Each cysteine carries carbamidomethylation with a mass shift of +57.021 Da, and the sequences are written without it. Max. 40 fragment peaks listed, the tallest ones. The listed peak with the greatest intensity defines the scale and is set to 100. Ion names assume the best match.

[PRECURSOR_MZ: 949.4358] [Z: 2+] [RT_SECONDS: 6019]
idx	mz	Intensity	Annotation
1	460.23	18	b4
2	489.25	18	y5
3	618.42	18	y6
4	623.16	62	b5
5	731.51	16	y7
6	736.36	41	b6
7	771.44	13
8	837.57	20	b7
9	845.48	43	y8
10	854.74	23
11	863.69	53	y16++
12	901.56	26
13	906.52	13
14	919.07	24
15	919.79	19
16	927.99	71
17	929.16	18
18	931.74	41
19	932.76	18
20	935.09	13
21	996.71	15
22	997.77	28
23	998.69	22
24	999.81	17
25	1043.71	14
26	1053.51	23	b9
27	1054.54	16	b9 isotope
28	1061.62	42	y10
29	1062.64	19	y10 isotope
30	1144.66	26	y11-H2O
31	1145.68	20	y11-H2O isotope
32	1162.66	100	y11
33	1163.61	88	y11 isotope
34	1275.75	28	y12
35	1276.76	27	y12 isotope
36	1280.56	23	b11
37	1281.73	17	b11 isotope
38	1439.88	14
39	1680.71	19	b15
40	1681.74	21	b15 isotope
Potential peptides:
  [+43.0058]-ETADYITDTNIEDGVAK, probability 90%
Mods: carbamylation on the N-terminus
Chemical formula: C79H124N20O34
Calculated mass: 1896.8589 Da
Backbone bonds with an ion: 10 of 16
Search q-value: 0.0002
Species: Bacillus subtilis
Observed mass: 1896.857 Da

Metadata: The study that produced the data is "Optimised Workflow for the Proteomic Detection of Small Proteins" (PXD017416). Material from Bacillus subtilis subsp. subtilis str. 168 was analysed. Sample details: strain: 168 trp+; material: cells; extract: Lys-C digest; method: LTQ Orbitrap Elite, CID. Tandem mass spectra were obtained by CID. The fragment scans are low resolution (about ±0.5 m/z).